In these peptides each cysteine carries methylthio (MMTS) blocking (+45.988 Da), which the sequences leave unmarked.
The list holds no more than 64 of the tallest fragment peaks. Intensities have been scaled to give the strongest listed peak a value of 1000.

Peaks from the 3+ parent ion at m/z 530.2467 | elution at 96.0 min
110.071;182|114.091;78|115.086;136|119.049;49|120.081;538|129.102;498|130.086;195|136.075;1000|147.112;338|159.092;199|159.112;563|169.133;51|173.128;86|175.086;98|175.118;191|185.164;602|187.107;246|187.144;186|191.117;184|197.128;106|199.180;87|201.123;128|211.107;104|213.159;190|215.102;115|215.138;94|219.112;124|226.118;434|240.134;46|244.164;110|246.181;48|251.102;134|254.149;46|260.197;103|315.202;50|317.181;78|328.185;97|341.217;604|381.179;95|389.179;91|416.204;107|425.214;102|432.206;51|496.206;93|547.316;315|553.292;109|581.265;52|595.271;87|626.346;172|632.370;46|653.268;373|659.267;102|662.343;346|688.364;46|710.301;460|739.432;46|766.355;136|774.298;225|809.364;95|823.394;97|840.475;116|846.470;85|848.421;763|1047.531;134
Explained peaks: 129.102 y1-H2O | 130.086 y1-NH3 | 136.075 immonium Y | 147.112 y1 | 187.107 a2 | 215.102 b2 | 317.181 y3-CH4SO | 328.185 b3 | 381.179 y3 | 389.179 internal PQY | 432.206 y4-CH4SO | 496.206 y4 | 553.292 b5 | 595.271 y5-CH4SO | 659.267 y5 | 710.301 y6-CH4SO | 774.298 y6 | 809.364 y7-CH4SO
Likeliest peptide: VDLPQYVDYDSM[Oxidation]K (near certain)
PTMs: oxidation on M12 | Chemical formula: C70H105N15O25S | Precursor error: +3.5 ppm | Bond coverage: 8 of 12 | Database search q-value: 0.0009 | Protein's organism: Saccharomyces cerevisiae | Observed mass: 1587.718 Da | Order taken from the database: V1-D2, P4-Q5, Y6-V7, S11-M12

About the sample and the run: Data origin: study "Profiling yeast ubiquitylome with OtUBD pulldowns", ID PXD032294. This sample is of Saccharomyces cerevisiae origin. Proteins were digested with trypsin. Acquisition instrument: Q Exactive.